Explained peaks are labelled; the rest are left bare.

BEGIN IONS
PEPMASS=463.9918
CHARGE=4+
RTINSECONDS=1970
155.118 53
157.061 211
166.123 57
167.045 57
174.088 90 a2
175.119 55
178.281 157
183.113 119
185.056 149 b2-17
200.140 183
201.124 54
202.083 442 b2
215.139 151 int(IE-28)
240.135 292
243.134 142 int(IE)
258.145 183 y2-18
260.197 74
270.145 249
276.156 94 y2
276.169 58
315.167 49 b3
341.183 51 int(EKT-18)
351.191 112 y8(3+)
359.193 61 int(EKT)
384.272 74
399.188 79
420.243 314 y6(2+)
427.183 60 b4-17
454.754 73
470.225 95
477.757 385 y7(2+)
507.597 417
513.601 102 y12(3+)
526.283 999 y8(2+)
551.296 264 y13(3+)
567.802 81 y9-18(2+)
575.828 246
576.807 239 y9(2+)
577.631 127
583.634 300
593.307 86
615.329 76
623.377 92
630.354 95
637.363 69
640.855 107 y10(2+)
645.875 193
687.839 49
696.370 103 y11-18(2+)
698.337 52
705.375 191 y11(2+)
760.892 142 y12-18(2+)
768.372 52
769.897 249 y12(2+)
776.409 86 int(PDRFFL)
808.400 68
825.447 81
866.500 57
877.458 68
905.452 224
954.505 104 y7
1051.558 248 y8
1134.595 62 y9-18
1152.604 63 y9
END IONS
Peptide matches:
1. SNIEEKTPDRFFLEK (99%)
PTMs: none; Precursor error: +0.8 ppm; Explained intensity: 55%; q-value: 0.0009; Observed mass: 1851.938 Da

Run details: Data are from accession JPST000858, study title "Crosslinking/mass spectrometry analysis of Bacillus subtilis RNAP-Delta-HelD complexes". Experimental condition: organism: Bacillus subtilis; material: purified RNA polymerase complex; genotype: RNAP from helD and rpoE (delta) deletion strain; treatment: none (RNAP alone); extract: SEC-enriched crosslinked peptides; fraction: SEC fraction 9. The digest was prepared with trypsin. Spectrometer: Orbitrap Fusion Lumos.